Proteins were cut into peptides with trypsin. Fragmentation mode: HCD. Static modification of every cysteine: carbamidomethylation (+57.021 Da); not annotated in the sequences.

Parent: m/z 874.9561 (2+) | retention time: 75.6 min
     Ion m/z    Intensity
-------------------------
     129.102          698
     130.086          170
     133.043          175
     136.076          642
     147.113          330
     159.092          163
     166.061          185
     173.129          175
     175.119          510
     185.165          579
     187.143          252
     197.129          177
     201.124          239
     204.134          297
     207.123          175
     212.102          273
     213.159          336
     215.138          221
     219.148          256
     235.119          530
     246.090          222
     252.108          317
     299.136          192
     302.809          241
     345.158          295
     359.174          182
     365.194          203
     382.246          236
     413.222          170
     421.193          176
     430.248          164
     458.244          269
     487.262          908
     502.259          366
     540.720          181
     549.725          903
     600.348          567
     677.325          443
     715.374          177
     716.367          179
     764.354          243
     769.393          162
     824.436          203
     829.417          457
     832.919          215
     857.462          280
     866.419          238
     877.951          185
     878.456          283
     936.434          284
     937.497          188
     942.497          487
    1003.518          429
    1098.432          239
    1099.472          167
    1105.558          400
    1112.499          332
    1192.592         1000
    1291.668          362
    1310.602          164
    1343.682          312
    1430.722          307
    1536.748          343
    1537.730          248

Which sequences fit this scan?
LVGGMVSYLNDLPSQR (very high)

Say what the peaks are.
136.08 Y immonium, 175.12 y1, 185.17 a2, 213.16 b2, 246.09 internal-GGM, 345.16 internal-VGGM, 430.25 a5, 458.24 b5, 487.26 y4, 600.35 y5, 715.37 y6, 829.42 y7, 942.50 y8, 1105.56 y9, 1192.59 y10, 1291.67 y11, 1536.75 y14

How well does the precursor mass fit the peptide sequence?
The deviation from the calculated m/z of 874.9536 is +2.8 ppm.

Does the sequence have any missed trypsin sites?
It has none.

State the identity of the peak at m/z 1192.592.
You are looking at y10 at m/z 1192.592, which corresponds to the last 10 residues (SYLNDLPSQR), charge 1+.

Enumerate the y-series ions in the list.
y1, y4, y5, y6, y7, y8, y9, y10, y11 and y14.